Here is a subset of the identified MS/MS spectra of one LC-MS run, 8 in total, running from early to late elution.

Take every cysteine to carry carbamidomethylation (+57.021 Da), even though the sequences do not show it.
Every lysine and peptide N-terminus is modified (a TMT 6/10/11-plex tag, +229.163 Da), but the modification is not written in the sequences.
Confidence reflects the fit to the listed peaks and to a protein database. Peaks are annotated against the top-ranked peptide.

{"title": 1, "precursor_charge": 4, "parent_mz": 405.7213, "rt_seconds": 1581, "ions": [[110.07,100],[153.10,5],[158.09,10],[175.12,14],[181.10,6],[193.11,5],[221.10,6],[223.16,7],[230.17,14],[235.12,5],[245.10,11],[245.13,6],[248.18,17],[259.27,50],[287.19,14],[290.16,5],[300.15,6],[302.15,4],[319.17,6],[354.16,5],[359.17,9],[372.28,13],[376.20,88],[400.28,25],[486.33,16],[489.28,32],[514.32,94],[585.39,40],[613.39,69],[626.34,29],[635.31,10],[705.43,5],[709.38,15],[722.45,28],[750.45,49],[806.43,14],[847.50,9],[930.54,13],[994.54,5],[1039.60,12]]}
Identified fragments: y1 +R = 175.12, y3 +GS = 319.17, y4 +G = 376.20, y5 +I = 489.28, y6 +H = 626.34, b1 +G = 287.19, b2 +L = 400.28, b3 +N = 514.32, b4 +V = 613.39, b5 +H = 750.45, b6 +P = 847.50, b7 +M[Oxidation] = 994.54, y1-NH3 = 158.09, y2-NH3 = 245.13, y3-NH3 = 302.15, y4-NH3 = 359.17, y7-CH4SO = 709.38, y8-CH4SO = 806.43, b7-CH4SO = 930.54, a2 = 372.28, a3 = 486.33, a4 = 585.39, a5 = 722.45, internal HP = 235.12, internal PM[Oxidation] = 245.10, immonium H = 110.07, whole tag = 230.17
Possible peptides:
1. GLNVHPM[Oxidation]HIGGSR, probability 0.99

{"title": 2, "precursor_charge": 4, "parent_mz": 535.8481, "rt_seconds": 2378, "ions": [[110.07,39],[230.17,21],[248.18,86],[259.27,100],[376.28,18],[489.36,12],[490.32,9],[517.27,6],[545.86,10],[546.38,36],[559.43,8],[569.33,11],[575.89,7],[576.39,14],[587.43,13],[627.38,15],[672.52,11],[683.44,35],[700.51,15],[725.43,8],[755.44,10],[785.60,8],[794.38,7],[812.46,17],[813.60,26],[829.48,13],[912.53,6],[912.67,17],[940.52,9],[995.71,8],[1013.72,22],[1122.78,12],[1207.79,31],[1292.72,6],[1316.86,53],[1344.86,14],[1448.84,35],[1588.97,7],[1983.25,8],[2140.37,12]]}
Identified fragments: y1 +K = 376.28, y2 +I = 489.36, y3 +G = 546.38, y4 +H = 683.44, b1 +K = 587.43, b2 +I = 700.51, b3 +L = 813.60, b4 +V = 912.67, b5 +T = 1013.72, b6++ +H = 575.89, b7 +G = 1207.79, b8 +H = 1344.86, b5-H2O = 995.71, a1 = 559.43, a2 = 672.52, a3 = 785.60, a8 = 1316.86, prec = 2140.37, immonium H = 110.07, whole tag = 230.17
Possible peptides:
1. KILVTHGHLHGIK, probability 0.99

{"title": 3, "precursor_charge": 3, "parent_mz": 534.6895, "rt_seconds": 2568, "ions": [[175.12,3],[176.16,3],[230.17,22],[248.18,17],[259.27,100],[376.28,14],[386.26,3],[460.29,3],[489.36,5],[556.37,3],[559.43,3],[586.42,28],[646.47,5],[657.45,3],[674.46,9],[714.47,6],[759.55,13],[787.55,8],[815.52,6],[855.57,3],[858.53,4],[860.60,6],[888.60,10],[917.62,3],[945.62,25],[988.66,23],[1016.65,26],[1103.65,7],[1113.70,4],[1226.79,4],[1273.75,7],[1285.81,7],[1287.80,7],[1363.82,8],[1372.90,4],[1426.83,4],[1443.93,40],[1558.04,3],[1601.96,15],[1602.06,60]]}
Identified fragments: y1 +K = 376.28, y2 +I = 489.36, y3 +P = 586.42, y4 +A = 657.45, y5 +G = 714.47, y6 +T = 815.52, b2 +KS = 674.46, b3 +L = 787.55, b4 +T = 888.60, b5 +G = 945.62, b6 +A = 1016.65, b7 +P = 1113.70, b8 +I = 1226.79, a1 = 559.43, a2 = 646.47, a3 = 759.55, a4 = 860.60, a5 = 917.62, a6 = 988.66, prec = 1602.06, whole tag = 230.17
Possible peptides:
1. KSLTGAPIK, probability 0.99

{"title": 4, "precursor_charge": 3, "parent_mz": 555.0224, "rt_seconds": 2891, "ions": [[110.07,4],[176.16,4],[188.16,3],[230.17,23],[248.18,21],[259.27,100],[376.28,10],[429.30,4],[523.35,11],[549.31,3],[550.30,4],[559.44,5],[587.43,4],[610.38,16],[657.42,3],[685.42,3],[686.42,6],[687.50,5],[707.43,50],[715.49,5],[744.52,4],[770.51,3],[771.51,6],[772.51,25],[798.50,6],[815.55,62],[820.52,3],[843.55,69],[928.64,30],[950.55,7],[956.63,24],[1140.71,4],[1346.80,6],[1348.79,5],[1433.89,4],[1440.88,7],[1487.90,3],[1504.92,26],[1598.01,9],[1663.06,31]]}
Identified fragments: y1 +K = 376.28, y2 +F = 523.35, y3 +S = 610.38, y4 +P = 707.43, y5 +I = 820.52, b1 +K = 587.43, b2 +Q = 715.49, b3 +G = 772.51, b4 +A = 843.55, b5 +I = 956.63, b7 +PS = 1140.71, a1 = 559.44, a2 = 687.50, a3 = 744.52, a4 = 815.55, a5 = 928.64, prec = 1663.06, whole tag = 230.17
Possible peptides:
1. KQGAIPSFK, probability 0.99

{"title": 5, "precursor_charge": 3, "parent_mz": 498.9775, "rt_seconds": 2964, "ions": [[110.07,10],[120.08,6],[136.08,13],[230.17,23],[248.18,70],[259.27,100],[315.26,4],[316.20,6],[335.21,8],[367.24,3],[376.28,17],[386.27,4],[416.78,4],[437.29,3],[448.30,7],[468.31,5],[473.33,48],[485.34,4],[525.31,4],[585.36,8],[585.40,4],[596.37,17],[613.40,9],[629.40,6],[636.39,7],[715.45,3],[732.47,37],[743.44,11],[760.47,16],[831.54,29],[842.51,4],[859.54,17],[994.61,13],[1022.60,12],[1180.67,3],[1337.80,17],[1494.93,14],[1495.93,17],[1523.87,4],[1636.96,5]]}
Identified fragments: y1 +K = 376.28, y2 +P = 473.33, y3 +Y = 636.39, b1 +R = 386.27, b2 +V = 485.34, b3 +Q = 613.40, b4 +F = 760.47, b5 +V = 859.54, b6 +Y = 1022.60, b2-NH3 = 468.31, b3-NH3 = 596.37, b4-NH3 = 743.44, b5-NH3 = 842.51, a3 = 585.40, a4 = 732.47, a5 = 831.54, a6 = 994.61, prec = 1494.93, immonium F = 120.08, immonium Y = 136.08, whole tag = 230.17, prec isotope = 1495.93
Possible peptides:
1. RVQFVYPK, probability 0.99

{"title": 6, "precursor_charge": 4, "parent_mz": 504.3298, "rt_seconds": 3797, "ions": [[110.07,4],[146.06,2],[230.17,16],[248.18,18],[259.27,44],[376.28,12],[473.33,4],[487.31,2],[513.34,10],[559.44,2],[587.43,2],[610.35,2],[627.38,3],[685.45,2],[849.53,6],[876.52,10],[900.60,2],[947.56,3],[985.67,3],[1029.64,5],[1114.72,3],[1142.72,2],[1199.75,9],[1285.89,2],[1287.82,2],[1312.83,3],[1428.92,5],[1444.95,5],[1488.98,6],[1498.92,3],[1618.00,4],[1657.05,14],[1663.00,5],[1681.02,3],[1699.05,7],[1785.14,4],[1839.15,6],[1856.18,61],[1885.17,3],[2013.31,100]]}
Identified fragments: y1 +K = 376.28, y7 = 985.67, y8 +E = 1114.72, b4 = 900.60, b5 +E = 1029.64, b6 +L = 1142.72, b7 +G = 1199.75, b8 +L = 1312.83, whole tag = 230.17
Possible peptides:
1. AKLEELGLGLRK, probability 0.90

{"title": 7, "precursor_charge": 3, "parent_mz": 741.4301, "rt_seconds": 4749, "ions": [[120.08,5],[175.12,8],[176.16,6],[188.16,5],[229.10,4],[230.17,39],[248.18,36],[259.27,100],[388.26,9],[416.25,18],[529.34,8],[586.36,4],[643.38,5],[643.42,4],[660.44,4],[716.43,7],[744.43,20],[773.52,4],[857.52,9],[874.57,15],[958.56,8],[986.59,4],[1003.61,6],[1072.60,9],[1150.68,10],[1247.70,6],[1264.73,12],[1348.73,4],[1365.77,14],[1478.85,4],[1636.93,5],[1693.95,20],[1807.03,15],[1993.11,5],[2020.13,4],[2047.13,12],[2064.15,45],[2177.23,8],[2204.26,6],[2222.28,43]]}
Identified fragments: y1 +R = 175.12, y3 +QK = 660.44, y4 +I = 773.52, y5 +T = 874.57, y6 +E = 1003.61, y7 +F = 1150.68, y8 +N = 1264.73, y9 +T = 1365.77, y10 +L = 1478.85, y12 +GT = 1636.93, y13 +G = 1693.95, y14 +L = 1807.03, b1 +W = 416.25, b2 +L = 529.34, b3 +G = 586.36, b4 +G = 643.38, b5 +T = 744.43, b7 +LT = 958.56, b8 +N = 1072.60, y3-NH3 = 643.42, y6-NH3 = 986.59, y8-NH3 = 1247.70, a1 = 388.26, a5 = 716.43, prec = 2222.28, immonium F = 120.08, whole tag = 230.17
Possible peptides:
1. WLGGTLTNFETIQKR, probability 0.99

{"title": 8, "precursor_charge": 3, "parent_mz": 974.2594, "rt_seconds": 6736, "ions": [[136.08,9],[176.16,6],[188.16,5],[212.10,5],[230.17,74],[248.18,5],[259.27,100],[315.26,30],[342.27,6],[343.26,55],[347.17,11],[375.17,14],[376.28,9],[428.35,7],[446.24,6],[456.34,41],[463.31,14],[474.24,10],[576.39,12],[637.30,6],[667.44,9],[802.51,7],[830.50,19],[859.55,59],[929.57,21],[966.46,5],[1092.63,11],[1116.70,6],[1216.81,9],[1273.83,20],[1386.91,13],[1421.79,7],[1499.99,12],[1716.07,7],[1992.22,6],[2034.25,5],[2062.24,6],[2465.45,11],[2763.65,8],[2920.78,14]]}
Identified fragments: y1 +K = 376.28, y2 +S = 463.31, y3 +L = 576.39, y6 +PSV = 859.55, y7 +K = 1216.81, y8 +G = 1273.83, y9 +L = 1386.91, y10 +I = 1499.99, y12 +TD = 1716.07, y14 +YL = 1992.22, y19 = 2465.45, b1 +I = 343.26, b2 +L = 456.34, b5 +PGG = 667.44, b6 +Y = 830.50, b7 +V = 929.57, b8 +Y = 1092.63, b11 +LTD = 1421.79, b15 = 2062.24, a1 = 315.26, a2 = 428.35, a6 = 802.51, a15 = 2034.25, prec = 2920.78, internal PGG = 212.10, internal PGGY = 375.17, internal PGGYV = 474.24, internal PGGYVY = 637.30, immonium Y = 136.08, whole tag = 230.17
Possible peptides:
1. ILPGGYVYLTDILGKPSVLSK, probability 0.99

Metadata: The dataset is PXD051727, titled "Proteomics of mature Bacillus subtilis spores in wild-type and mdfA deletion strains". The biological source of the sample is Bacillus subtilis PY79. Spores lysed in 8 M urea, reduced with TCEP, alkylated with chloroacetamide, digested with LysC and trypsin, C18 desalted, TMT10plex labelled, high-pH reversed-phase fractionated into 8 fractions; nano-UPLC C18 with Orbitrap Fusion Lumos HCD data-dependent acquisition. Conditions of this sample: strain: PY79; material: mature spores; extract: high pH reversed-phase peptide fraction; fraction: 8. The protease here was trypsin.